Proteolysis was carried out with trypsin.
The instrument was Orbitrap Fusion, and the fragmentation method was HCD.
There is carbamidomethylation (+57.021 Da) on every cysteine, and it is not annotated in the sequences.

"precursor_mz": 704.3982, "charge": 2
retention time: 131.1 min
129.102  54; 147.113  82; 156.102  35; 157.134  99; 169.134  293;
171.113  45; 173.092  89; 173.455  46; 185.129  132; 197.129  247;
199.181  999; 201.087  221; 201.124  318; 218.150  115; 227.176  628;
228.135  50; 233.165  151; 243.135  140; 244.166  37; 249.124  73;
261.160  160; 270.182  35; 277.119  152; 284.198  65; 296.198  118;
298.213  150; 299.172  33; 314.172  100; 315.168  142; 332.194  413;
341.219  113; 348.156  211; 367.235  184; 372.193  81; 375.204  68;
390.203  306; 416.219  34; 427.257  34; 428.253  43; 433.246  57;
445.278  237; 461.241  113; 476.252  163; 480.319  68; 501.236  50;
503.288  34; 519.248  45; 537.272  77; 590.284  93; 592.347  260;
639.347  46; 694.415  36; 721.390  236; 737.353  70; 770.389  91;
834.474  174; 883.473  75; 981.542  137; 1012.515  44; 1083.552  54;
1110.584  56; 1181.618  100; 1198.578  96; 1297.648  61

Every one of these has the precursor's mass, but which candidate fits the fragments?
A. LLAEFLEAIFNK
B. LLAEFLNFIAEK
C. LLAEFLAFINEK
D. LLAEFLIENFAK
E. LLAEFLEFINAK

E. Number of matched b and y ions: 11 for A, 9 for B, 11 for C, 10 for D and 13 for E.

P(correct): 99%
Matched peaks: {"129.102": "y1-H2O", "147.113": "y1", "157.134": "internal-LA-CO", "173.092": "internal-AE-CO", "185.129": "internal-LA", "199.181": "a2", "201.087": "internal-AE", "201.124": "y2-NH3", "218.150": "y2", "227.176": "b2", "228.135": "internal-IN", "233.165": "internal-FL-CO", "243.135": "internal-LE", "249.124": "internal-EF-CO", "261.160": "internal-FL", "277.119": "internal-EF", "298.213": "b3", "299.172": "internal-INA", "314.172": "internal-LAE", "315.168": "y3-NH3", "332.194": "y3", "348.156": "internal-AEF", "372.193": "internal-EFL-H2O", "375.204": "internal-FIN", "390.203": "internal-EFL", "427.257": "b4", "428.253": "y4-NH3", "445.278": "y4", "461.241": "internal-LAEF", "503.288": "internal-LEFI", "519.248": "internal-EFLE", "537.272": "internal-FLEF", "592.347": "y5", "639.347": "y11-NH3++", "721.390": "y6", "834.474": "y7", "981.542": "y8", "1110.584": "y9", "1181.618": "y10"}